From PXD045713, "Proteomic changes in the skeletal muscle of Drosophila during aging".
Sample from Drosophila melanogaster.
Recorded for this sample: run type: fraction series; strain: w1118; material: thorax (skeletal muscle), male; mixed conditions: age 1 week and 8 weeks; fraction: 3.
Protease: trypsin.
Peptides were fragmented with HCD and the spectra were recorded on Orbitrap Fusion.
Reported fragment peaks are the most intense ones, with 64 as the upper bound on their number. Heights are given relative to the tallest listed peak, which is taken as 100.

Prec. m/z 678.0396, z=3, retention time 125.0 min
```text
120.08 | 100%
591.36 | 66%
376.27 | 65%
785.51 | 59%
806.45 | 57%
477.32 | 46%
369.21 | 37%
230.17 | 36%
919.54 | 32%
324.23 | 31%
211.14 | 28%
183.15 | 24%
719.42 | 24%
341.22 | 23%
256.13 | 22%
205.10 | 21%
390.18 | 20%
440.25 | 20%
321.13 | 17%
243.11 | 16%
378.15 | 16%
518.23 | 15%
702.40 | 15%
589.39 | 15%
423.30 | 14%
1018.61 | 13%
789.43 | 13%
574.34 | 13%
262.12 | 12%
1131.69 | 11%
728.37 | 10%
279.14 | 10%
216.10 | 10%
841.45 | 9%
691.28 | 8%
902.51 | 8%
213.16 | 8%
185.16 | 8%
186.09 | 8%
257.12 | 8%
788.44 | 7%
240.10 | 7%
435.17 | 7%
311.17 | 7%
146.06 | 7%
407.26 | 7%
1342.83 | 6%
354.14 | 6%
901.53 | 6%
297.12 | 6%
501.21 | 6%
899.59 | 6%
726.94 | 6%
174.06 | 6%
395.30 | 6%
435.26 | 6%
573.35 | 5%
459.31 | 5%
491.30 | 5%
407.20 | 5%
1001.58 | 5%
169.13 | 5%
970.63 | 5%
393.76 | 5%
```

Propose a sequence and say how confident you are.
(+42.01)-MFGGQQPILVLSQNTK(+229.16)
Estimated confidence: 0.99

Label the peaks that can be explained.
- Imm-F, 120.08
- a1, 146.06
- b1, 174.06
- internal PI-CO, 183.15
- internal LV-CO, 185.16
- internal GQ, 186.09
- internal FG, 205.10
- internal PI, 211.14
- internal LV, 213.16
- internal SQ, 216.10
- tag ion, 230.17
- internal QN, 243.11
- internal QQ, 257.12
- internal FGG, 262.12
- b2, 321.13
- internal PIL, 324.23
- y1, 376.27
- b3, 378.15
- internal FGGQ, 390.18
- internal PILV, 423.30
- b4, 435.17
- y2-H2O, 459.31
- y2, 477.32
- y3-H2O, 573.35
- y3-NH3, 574.34
- y3, 591.36
- b6, 691.28
- y4-NH3, 702.40
- y4, 719.42
- y5-H2O, 788.44
- y5-NH3, 789.43
- y5, 806.45
- y6-H2O, 901.53
- y6-NH3, 902.51
- y6, 919.54
- y7-NH3, 1001.58
- y7, 1018.61
- y8, 1131.69

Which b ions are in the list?
b1, b2, b3, b4 and b6.

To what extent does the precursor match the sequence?
We calculate m/z 678.0415, so the error is -2.8 ppm.

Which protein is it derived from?
T-complex protein 1 subunit gamma (CCT3, P48605), residues 1 to 16.

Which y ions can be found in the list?
y1, y2, y3, y4, y5, y6, y7 and y8.